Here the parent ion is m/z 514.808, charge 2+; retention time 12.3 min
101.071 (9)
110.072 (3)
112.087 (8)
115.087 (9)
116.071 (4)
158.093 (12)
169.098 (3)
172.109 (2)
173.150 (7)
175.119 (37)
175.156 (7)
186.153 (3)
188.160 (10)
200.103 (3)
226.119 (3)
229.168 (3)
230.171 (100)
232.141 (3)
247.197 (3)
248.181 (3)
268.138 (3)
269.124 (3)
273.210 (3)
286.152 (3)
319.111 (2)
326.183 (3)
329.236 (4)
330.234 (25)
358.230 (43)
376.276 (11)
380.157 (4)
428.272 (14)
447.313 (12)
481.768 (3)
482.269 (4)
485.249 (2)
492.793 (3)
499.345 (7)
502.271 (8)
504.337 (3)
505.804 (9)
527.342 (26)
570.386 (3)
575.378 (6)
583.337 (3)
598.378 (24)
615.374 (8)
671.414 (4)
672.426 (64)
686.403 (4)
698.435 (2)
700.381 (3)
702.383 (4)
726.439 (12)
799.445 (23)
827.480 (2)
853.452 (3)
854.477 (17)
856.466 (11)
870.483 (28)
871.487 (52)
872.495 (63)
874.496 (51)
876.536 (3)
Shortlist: {"[TMT6plex]-PTVAQQR": "98%"}
Modified residues: a TMT 6/10/11-plex tag on the N-terminus | Formula: C41[13C]4H78N13[15N]O13 | Calculated mass: 1027.5977 Da | Bond coverage: 6 of 6 | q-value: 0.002 | From protein: Inter-alpha-trypsin inhibitor heavy chain H2 (ITIH2, P19823) | Residues: 253-259 | Organism: Homo sapiens
Peaks accounted for: tag ion = 230.171, y1+ = 175.119, b3+ = 527.342, b4+ = 598.378, b2+ = 428.272, b5+ = 726.439, y1-NH3+ = 158.093, immonium Q = 101.071, precursor-H2O++ = 505.804, y4+ = 502.271, immonium R-NH3 = 112.087, a3+ = 499.345, y6+ = 702.383, a4+ = 570.386, y2-NH3+ = 286.152, y4-NH3+ = 485.249

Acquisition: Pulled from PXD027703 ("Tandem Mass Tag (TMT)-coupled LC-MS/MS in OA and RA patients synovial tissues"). Sample origin: Homo sapiens. The digesting enzyme was trypsin. The spectra come from Q Exactive, and fragmentation was by HCD.